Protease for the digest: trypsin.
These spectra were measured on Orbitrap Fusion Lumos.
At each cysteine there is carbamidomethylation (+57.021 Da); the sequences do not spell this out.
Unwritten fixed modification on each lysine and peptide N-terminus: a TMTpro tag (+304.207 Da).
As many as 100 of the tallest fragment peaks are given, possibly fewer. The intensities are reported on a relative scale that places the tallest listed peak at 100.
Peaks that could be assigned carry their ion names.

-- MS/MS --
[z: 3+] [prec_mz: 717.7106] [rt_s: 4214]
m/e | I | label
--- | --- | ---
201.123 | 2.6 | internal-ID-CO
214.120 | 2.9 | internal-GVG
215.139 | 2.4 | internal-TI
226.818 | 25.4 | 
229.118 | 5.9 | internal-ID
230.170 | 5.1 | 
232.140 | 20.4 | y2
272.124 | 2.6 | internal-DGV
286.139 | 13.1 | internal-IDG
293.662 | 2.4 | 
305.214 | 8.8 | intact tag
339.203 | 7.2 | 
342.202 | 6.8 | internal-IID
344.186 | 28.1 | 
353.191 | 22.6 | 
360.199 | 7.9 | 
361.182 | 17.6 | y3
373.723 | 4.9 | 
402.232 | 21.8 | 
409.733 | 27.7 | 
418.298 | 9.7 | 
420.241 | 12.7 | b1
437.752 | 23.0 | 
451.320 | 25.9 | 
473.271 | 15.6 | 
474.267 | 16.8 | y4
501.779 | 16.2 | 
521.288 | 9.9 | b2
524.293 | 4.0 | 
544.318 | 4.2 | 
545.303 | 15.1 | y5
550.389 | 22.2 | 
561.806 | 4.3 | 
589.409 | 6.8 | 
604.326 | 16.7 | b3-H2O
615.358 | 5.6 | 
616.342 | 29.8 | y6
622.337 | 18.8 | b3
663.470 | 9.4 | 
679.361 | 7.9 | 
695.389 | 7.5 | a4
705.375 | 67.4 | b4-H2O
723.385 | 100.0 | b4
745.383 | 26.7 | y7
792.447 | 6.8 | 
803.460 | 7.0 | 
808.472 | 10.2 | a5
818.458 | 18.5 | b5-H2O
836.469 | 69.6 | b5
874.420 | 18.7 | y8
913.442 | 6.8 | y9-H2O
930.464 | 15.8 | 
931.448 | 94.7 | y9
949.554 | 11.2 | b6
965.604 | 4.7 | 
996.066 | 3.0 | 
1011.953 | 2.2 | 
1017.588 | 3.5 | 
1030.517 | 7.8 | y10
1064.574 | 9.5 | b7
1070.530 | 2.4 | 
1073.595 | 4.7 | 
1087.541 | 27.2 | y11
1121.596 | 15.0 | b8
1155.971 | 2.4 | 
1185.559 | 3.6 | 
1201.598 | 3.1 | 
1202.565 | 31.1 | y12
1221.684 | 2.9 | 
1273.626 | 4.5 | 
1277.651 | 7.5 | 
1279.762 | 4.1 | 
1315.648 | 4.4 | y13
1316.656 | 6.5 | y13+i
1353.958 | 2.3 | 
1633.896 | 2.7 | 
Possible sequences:
* DTTTIIDGVGEEAAIQ[Deamidated]GR (confident)
Modified residues: deamidation on Q16
Calculated mass: 2150.1027 Da
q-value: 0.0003
Neutral mass: 2150.110 Da